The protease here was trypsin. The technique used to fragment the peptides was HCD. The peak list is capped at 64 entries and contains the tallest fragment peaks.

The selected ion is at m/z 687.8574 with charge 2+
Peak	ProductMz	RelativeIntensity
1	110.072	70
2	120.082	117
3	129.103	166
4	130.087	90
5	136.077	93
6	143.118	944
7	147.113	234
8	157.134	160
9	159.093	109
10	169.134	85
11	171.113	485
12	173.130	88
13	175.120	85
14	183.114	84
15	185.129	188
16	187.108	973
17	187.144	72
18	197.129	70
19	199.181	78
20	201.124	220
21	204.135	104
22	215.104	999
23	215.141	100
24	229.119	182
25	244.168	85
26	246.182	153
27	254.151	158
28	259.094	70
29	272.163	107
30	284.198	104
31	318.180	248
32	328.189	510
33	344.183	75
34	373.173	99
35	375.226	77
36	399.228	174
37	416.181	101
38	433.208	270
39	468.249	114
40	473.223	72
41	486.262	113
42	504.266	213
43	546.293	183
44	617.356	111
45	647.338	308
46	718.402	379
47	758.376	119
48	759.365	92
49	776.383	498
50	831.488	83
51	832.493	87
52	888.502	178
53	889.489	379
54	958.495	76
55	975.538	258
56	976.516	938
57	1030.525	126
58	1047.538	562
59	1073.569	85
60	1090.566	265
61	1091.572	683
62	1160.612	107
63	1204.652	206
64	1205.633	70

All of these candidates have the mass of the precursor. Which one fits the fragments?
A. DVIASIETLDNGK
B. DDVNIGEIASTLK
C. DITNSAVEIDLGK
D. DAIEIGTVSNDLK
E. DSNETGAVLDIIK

Option A, DVIASIETLDNGK. For the b and y ions, the match counts are 13 for A, 1 for B, 3 for C, 2 for D and 1 for E.

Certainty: 90%
Annotation:
147.113,y1
204.135,y2
318.180,y3
433.208,y4
546.293,y5
647.338,y6
776.383,y7
976.516,y9
1047.538,y10
1160.612,y11
215.104,b2
328.189,b3
399.228,b4
486.262,b5
129.103,y1-18
130.087,y1-17
416.181,y4-17
758.376,y7-18
759.365,y7-17
958.495,y9-18
1030.525,y10-17
468.249,b5-18
187.108,a2
157.134,int IA-28
173.130,int SI-28
183.114,int SI-18
185.129,int IA
187.144,int TL-28
197.129,int TL-18
201.124,int SI
215.141,int TL
229.119,int LD
254.151,int IAS-18
272.163,int IAS
344.183,int IET
Likely interfering peptide: GLLDSGITIEEVK [z=2] - b2 171.113, y2 246.182, b3 284.198, y3 375.226, y4 504.266, y5 617.356, y6 718.402, y7 831.488, y9 975.538, y10 1090.566